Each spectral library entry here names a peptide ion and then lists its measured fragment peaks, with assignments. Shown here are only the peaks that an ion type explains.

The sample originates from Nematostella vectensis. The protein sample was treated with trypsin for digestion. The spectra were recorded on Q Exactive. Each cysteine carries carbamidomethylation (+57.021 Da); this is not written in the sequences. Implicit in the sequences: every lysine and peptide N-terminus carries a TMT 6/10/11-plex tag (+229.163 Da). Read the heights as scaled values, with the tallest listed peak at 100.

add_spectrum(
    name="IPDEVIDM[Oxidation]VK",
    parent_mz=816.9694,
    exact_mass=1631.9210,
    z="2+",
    ions=[(102.055, 3, "Imm-E"), (230.169, 100, "tag ion"), (315.258, 47, "a(1)"), (342.128, 7, "int(PDE)"), (343.253, 64, "b(1)"), (376.274, 25, "y(1)"), (441.196, 7, "int(PDEV)"), (475.343, 9, "y(2)"), (555.333, 14, "b(3)"), (558.379, 17, "y(3)-CH4SO"), (622.377, 6, "y(3)"), (673.405, 11, "y(4)-CH4SO"), (684.375, 7, "b(4)"), (783.440, 4, "b(5)"), (786.488, 7, "y(5)-CH4SO"), (896.522, 3, "b(6)"), (1011.552, 11, "b(7)"), (1014.600, 8, "y(7)-CH4SO"), (1226.679, 50, "y(9)-CH4SO"), (1290.675, 15, "y(9)")]
)
P(correct): 0.99

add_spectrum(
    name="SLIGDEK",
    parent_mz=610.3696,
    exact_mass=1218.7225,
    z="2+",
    ions=[(102.055, 3, "Imm-E"), (230.169, 100, "tag ion"), (289.206, 7, "a(1)"), (317.201, 36, "b(1)"), (376.274, 83, "y(1)"), (402.292, 13, "a(2)"), (412.273, 4, "b(2)-H2O"), (430.285, 41, "b(2)"), (487.305, 4, "y(2)-H2O"), (505.317, 46, "y(2)"), (515.373, 6, "a(3)"), (543.368, 23, "b(3)"), (600.390, 6, "b(4)"), (601.362, 12, "precursor-H2O(2+)"), (620.343, 7, "y(3)"), (677.364, 35, "y(4)"), (715.416, 40, "b(5)"), (790.448, 22, "y(5)"), (844.459, 10, "b(6)"), (903.532, 13, "y(6)")]
)
P(correct): 0.99

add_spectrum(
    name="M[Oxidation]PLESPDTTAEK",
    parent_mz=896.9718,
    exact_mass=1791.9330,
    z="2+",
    ions=[(230.169, 100, "tag ion"), (340.185, 6, "int(PLE)"), (376.274, 41, "y(1)"), (377.204, 47, "b(1)"), (427.217, 6, "int(PLES)"), (505.316, 17, "y(2)"), (523.342, 14, "b(3)-CH4SO"), (576.353, 19, "y(3)"), (652.383, 37, "b(4)-CH4SO"), (677.400, 12, "y(4)"), (708.871, 10, "y(11)(2+)"), (716.384, 7, "b(4)"), (739.415, 22, "b(5)-CH4SO"), (778.447, 36, "y(5)"), (803.414, 6, "b(5)"), (893.472, 5, "y(6)"), (951.494, 19, "b(7)-CH4SO"), (990.526, 54, "y(7)"), (1077.558, 33, "y(8)"), (1188.592, 4, "y(9)-H2O"), (1206.600, 15, "y(9)"), (1319.683, 5, "y(10)"), (1353.668, 8, "b(11)-CH4SO"), (1398.729, 5, "y(11)-H2O"), (1416.735, 55, "y(11)")]
)
P(correct): 0.99

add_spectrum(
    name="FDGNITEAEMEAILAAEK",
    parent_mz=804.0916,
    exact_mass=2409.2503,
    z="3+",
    ions=[(102.055, 28, "Imm-E"), (104.053, 33, "Imm-M"), (120.080, 3, "Imm-F"), (157.133, 5, "int(AI-CO)"), (173.091, 3, "int(EA-CO)"), (183.076, 4, "int(EA-H2O)"), (185.128, 8, "int(AI)"), (199.180, 4, "int(IL-CO)"), (201.086, 47, "int(EA)"), (213.086, 7, "int(TE-H2O)"), (227.174, 3, "int(IL)"), (230.169, 36, "tag ion"), (231.097, 8, "int(TE)"), (233.094, 6, "int(EM-CO)"), (243.078, 11, "int(EM-H2O)"), (261.089, 44, "int(EM)"), (298.211, 3, "int(AIL)"), (302.133, 8, "int(TEA)"), (312.117, 6, "int(EAE-H2O)"), (330.128, 10, "int(EAE)"), (332.126, 18, "int(AEM)"), (372.121, 6, "int(EME-H2O)"), (376.274, 59, "y(1)"), (377.238, 6, "b(1)"), (390.132, 6, "int(EME)"), (431.175, 10, "int(TEAE)"), (461.167, 7, "int(EAEM)"), (487.307, 5, "y(2)-H2O"), (492.264, 28, "b(2)"), (505.316, 64, "y(2)"), (576.353, 92, "y(3)"), (629.376, 3, "y(4)-H2O"), (647.389, 97, "y(4)"), (663.326, 17, "b(4)"), (748.413, 6, "a(5)"), (760.472, 55, "y(5)"), (776.410, 57, "b(5)"), (859.447, 52, "b(6)-H2O"), (873.556, 13, "y(6)"), (877.457, 46, "b(6)"), (944.594, 7, "y(7)"), (978.499, 4, "a(7)"), (988.489, 71, "b(7)-H2O"), (1006.499, 64, "b(7)"), (1059.523, 3, "b(8)-H2O"), (1077.537, 94, "b(8)"), (1188.565, 8, "b(9)-H2O"), (1206.578, 100, "b(9)"), (1337.618, 12, "b(10)"), (1466.660, 11, "b(11)"), (1537.694, 7, "b(12)")]
)
P(correct): 0.99

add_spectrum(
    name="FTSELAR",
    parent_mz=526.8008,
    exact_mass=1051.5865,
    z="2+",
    ions=[(102.055, 8, "Imm-E"), (112.087, 16, "Imm-R-NH3"), (120.081, 8, "Imm-F"), (157.108, 3, "y(1)-H2O"), (157.133, 2, "int(LA-CO)"), (158.092, 26, "y(1)-NH3"), (175.118, 100, "y(1)"), (185.128, 4, "int(LA)"), (217.081, 2, "int(SE)"), (229.129, 16, "y(2)-NH3"), (230.169, 57, "tag ion"), (246.155, 6, "y(2)"), (300.118, 2, "int(TSE-H2O)"), (318.128, 3, "int(TSE)"), (330.165, 3, "int(SEL)"), (342.212, 5, "y(3)-NH3"), (349.242, 7, "a(1)"), (359.239, 21, "y(3)"), (377.237, 14, "b(1)"), (431.213, 3, "int(TSEL)"), (478.285, 8, "b(2)"), (488.283, 3, "y(4)"), (517.793, 11, "precursor-H2O(2+)"), (537.322, 3, "a(3)"), (547.307, 6, "b(3)-H2O"), (565.316, 12, "b(3)"), (575.313, 7, "y(5)"), (666.364, 16, "a(4)"), (676.357, 20, "y(6)"), (694.358, 79, "b(4)"), (779.450, 5, "a(5)"), (807.442, 35, "b(5)"), (878.475, 7, "b(6)")]
)
P(correct): 0.99

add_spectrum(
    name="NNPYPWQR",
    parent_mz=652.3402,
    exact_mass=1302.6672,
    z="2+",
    ions=[(101.071, 6, "Imm-Q"), (112.087, 10, "Imm-R-NH3"), (136.075, 5, "Imm-Y"), (158.092, 11, "y(1)-NH3"), (175.118, 71, "y(1)"), (230.169, 100, "tag ion"), (286.150, 15, "y(2)-NH3"), (303.176, 5, "y(2)"), (316.217, 13, "a(1)"), (344.211, 31, "b(1)"), (412.196, 14, "int(PWQ)"), (430.259, 18, "a(2)"), (458.253, 67, "b(2)"), (555.307, 19, "b(3)"), (569.280, 20, "y(4)-NH3"), (586.308, 14, "y(4)"), (690.374, 28, "a(4)"), (718.369, 38, "b(4)"), (846.421, 20, "y(6)"), (960.466, 7, "y(7)")]
)
P(correct): 0.99